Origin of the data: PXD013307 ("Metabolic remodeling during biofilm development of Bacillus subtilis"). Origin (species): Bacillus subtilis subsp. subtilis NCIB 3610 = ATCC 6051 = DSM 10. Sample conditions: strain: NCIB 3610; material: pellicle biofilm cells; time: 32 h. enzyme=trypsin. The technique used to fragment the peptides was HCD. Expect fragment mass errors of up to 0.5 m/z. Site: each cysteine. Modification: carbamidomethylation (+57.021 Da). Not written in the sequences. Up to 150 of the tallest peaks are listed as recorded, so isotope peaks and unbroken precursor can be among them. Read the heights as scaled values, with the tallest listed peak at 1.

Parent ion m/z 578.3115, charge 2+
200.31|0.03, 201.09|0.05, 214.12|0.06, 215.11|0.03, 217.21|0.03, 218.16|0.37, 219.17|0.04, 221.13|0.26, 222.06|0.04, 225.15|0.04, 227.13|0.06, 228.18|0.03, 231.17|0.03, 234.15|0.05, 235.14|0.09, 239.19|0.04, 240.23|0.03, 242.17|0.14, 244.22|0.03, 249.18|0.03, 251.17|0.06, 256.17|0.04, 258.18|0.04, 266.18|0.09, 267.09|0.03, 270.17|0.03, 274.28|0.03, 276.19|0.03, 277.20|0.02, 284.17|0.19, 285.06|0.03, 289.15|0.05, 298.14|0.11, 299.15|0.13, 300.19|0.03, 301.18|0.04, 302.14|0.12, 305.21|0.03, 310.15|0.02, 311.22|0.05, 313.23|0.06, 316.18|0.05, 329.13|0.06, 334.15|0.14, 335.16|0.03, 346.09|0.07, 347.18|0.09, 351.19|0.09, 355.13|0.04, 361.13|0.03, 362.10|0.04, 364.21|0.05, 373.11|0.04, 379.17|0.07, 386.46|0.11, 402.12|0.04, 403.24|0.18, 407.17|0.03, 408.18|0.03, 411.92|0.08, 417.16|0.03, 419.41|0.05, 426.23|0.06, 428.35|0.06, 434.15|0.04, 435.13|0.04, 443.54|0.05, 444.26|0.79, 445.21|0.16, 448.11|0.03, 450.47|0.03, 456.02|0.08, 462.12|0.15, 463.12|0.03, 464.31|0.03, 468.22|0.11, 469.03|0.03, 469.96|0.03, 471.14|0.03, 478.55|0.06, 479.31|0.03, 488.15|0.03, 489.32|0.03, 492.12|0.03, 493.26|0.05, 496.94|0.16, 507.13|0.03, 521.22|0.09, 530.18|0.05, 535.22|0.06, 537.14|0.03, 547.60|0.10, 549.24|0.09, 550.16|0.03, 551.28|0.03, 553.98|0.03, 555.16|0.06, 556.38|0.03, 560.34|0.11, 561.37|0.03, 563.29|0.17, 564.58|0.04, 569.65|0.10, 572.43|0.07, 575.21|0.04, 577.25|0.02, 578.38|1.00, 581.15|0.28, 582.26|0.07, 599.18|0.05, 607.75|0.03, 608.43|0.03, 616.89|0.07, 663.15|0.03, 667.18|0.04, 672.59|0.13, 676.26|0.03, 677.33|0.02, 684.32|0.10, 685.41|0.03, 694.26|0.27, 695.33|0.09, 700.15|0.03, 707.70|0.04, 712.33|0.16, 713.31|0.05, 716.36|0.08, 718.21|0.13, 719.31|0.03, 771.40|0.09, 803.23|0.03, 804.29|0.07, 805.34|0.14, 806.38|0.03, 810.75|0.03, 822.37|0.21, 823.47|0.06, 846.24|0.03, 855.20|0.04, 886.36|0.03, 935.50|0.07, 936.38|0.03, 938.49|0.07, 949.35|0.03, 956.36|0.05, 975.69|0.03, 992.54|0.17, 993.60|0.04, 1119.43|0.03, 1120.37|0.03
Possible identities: {"YGLQIHPEAK": "99%"}
Mods: none
Mass error: +0.0 ppm
Intensity explained: 37%
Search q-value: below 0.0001
Protein match: Guanosine import ATP-binding protein NupO (nupO, O05253)
Location: 128-137
Organism: Bacillus subtilis
Observed mass: 1154.608 Da
Identified fragments:
- y4, 444.26
- y2, 218.16
- y5, 581.15
- y6, 694.26
- b2, 221.13
- y7, 822.37
- y9, 992.54
- y5-18, 563.29
- b6, 712.33
- y9^2, 496.94
- b4, 462.12
- b3, 334.15
- y8^2, 468.22
- a6, 684.32
- y3, 347.18
- y7^2, 411.92
- y5 13C, 582.26
- b8, 938.49
- y8, 935.50
- y7 13C, 823.47
- y3-18, 329.13
- y4-18, 426.23
- y2-17, 201.09
- b3-18, 316.18
- b6 13C, 713.31
- b5, 575.21
- y9 13C, 993.60
- b4 13C, 463.12
- y8 13C, 936.38